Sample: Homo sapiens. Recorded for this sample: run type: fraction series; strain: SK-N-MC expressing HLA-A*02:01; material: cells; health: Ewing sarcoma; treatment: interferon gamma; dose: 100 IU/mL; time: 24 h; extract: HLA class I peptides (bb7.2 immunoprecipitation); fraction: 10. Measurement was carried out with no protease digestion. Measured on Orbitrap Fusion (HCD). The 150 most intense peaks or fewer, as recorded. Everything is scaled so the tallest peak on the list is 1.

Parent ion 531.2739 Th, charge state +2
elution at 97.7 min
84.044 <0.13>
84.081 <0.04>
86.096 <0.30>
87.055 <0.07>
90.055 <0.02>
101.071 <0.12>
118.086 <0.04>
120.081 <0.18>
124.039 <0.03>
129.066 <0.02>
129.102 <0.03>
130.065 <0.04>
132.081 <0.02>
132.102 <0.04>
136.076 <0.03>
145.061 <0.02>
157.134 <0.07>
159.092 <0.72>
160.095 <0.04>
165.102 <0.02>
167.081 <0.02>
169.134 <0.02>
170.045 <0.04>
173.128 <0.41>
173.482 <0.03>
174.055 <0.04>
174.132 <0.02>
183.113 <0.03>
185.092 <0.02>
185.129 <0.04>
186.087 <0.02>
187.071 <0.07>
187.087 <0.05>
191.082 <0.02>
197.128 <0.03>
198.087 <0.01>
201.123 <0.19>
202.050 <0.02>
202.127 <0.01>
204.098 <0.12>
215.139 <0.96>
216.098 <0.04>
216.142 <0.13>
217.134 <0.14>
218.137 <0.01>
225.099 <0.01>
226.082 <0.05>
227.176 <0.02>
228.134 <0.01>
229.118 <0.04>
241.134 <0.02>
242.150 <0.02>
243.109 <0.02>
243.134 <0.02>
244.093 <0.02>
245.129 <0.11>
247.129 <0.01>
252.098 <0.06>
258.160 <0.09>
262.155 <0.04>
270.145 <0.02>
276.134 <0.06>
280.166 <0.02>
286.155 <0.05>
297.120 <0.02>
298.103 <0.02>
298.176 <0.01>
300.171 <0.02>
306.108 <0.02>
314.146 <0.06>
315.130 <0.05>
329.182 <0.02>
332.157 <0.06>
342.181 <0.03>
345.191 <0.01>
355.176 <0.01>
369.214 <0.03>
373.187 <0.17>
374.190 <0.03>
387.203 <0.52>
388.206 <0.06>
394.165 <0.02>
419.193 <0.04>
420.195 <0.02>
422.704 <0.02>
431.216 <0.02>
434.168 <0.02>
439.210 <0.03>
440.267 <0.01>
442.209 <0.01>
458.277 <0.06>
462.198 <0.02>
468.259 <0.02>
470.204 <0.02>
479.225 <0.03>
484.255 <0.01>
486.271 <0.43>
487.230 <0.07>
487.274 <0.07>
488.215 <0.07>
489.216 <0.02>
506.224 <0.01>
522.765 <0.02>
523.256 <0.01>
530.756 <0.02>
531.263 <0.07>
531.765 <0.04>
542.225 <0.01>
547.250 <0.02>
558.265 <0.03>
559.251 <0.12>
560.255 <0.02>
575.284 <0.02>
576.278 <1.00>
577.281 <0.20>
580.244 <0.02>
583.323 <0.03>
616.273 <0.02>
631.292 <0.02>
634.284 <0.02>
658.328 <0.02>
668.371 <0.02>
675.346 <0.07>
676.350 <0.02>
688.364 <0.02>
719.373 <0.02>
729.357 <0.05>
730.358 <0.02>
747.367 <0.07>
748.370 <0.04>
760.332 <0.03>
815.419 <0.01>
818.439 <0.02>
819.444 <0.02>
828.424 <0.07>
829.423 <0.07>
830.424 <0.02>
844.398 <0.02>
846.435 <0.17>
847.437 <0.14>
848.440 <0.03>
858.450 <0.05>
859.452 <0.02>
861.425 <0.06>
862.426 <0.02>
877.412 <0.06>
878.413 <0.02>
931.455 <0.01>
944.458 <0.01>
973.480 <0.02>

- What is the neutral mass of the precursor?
  Neutral mass = 2 × (m/z − 1.00728) = 1060.533 Da.

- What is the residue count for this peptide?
  Length: 9 residues.

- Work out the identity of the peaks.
  y1 +A (90.055) | y2 +N (204.098) | y3 +Q (332.157) | y4 +F (479.225) | y5 +P (576.278) | y6 +V (675.346) | y7 +W (861.425) | b2 +SL (201.123) | b3 +W (387.203) | b4 +V (486.271) | b5 +P (583.323) | b7 +FQ (858.450) | y2-H2O (186.087) | y2-NH3 (187.071) | y3-H2O (314.146) | y3-NH3 (315.130) | y4-NH3 (462.198) | y5-NH3 (559.251) | y7-NH3 (844.398) | b2-H2O (183.113) | b4-H2O (468.259) | a2 (173.128) | a4 (458.277) | p-NH3++ (522.765) | internal VP-CO (169.134) | internal VP (197.128) | internal PF-CO (217.134) | internal QN (243.109) | internal PF (245.129) | internal WV-CO (258.160) | internal FQ (276.134) | internal WV (286.155) | internal LW (300.171) | internal PFQ (373.187) | internal PFQN (487.230) | immonium Q-NH3 (84.044) | immonium L/I (86.096) | immonium N (87.055) | immonium Q (101.071) | immonium F (120.081) | immonium W (159.092) | immonium W M+1 (160.095) | a2 M+1 (174.132) | b2 M+1 (202.127) | internal PF-CO M+1 (218.137) | internal PFQ M+1 (374.190) | b3 M+1 (388.206) | b4 M+1 (487.274) | y5-NH3 M+1 (560.255) | y5 M+1 (577.281) | y6 M+1 (676.350) | b7 M+1 (859.452) | y7 M+1 (862.426)

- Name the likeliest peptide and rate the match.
  SLWVPFQNA
How sure: confident

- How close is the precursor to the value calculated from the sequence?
  The theoretical m/z is 531.2744, which gives an error of -0.9 ppm.

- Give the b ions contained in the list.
  b2, b3, b4, b5 and b7.

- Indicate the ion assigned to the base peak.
  At m/z 576.278: y5, corresponding to the last 5 residues (PFQNA), charge 1+.

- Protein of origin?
  HUWE1-associated protein modifying stress responses 1 (HAPSTR1, Q14CZ0), residues 85 to 93.